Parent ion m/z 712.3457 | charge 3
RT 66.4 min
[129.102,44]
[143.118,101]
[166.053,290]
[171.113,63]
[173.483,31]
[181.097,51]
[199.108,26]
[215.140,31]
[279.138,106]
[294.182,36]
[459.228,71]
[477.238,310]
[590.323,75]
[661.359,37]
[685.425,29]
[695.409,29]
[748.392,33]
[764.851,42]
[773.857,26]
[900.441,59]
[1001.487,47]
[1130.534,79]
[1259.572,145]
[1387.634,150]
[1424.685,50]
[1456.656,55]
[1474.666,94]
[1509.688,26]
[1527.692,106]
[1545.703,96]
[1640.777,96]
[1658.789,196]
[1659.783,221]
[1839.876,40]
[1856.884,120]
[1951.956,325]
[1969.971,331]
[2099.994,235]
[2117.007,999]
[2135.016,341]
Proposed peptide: GLDGSAAKEATEEQSALPTLM(+15.99) (confidence 0.99)
Modifications: oxidation on M21
Formula: C88H147N23O36S
Cleavages seen: 11 of 20
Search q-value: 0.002
Neutral mass: 2134.015 Da
Ions assigned:
2135.02 → prec
1969.97 → b20
1951.96 → b20-H2O
477.24 → y4
166.05 → y1
1659.78 → b17 iso1
1658.79 → b17
1387.63 → b14
1259.57 → b13
1856.88 → b19
1527.69 → b16-H2O
279.14 → y2
143.12 → a2
1545.70 → b16
1640.78 → b17-H2O
1474.67 → b15
1130.53 → b12
590.32 → y5
459.23 → y4-H2O
171.11 → b2
900.44 → b10
1456.66 → b15-H2O
181.10 → PT-H2O internal
1001.49 → b11
1839.88 → b19-NH3
661.36 → y6
748.39 → y7
215.14 → y2-CH4SO
199.11 → PT internal

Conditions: Taxon: Homo sapiens. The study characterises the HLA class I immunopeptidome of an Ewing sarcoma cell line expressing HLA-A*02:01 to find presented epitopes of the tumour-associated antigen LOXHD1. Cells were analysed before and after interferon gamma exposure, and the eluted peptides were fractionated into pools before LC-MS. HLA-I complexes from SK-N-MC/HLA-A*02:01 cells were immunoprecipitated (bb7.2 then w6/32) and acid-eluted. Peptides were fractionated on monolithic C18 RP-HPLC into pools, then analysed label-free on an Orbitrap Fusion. The sample: run type: fraction series; strain: SK-N-MC expressing HLA-A*02:01; material: cells; health: Ewing sarcoma; treatment: untreated; extract: HLA class I peptides (bb7.2 immunoprecipitation); fraction: 4. Protease: none. The instrument was Orbitrap Fusion.